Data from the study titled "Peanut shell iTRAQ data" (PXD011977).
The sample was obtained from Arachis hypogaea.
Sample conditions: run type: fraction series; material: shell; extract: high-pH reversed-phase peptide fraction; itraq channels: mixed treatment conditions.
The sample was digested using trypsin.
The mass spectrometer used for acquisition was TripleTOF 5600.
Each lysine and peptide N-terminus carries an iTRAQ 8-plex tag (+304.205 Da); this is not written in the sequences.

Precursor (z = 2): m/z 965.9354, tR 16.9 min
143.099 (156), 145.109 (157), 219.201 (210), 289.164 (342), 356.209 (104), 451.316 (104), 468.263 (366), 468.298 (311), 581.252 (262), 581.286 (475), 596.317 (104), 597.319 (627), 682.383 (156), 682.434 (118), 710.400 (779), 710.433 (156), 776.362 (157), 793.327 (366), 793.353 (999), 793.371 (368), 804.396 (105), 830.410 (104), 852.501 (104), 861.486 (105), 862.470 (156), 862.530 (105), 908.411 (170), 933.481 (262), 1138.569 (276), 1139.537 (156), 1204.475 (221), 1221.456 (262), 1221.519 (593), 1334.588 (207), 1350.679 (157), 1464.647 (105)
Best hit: YELPTDDPDYENR
Probability: 0.90
PTMs: only the fixed ones
Calculated mass: 1929.8899 Da
Error: -17.4 ppm
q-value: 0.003
Order not shown by the fragments: Y1-E2, P4-D7, P8-E11, N12-R13
Identified fragments: [(289.164, "y2"), (793.353, "y6"), (1221.519, "y10"), (1334.588, "y11"), (597.319, "b2"), (710.400, "b3"), (1138.569, "b7"), (1204.475, "y10-NH3")]